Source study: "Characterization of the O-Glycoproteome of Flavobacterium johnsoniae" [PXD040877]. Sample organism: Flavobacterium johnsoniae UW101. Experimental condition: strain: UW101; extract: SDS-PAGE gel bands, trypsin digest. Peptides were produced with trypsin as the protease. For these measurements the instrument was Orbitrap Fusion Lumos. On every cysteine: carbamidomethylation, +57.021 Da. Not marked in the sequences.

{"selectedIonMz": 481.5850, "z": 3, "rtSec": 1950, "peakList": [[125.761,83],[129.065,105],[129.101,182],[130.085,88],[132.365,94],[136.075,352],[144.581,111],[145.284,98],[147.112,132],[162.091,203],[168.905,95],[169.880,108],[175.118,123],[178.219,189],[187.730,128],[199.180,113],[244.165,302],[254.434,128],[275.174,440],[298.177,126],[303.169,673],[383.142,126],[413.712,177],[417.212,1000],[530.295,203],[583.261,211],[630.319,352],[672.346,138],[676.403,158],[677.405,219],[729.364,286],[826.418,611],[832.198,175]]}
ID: [Delta:H(2)C(2)]-LYNISPGYQHPK
P(correct): 90%
Modified residues: an acetaldehyde adduct on the N-terminus
Matched intensity: 65%
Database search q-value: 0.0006
Taxon: Flavobacterium johnsoniae
Neutral mass: 1441.733 Da
Ions assigned: y1 +K = 147.112; y2 +P = 244.165; y5 +YQH = 672.346; y6 +G = 729.364; y7 +P = 826.418; y7 2+ = 413.712; b2 +[Delta:H(2)C(2)]-LY = 303.169; b3 +N = 417.212; b4 +I = 530.295; y1-H2O = 129.101; y1-NH3 = 130.085; a2 = 275.174; internal ISP = 298.177; internal PGYQH = 583.261; imm(Y) = 136.075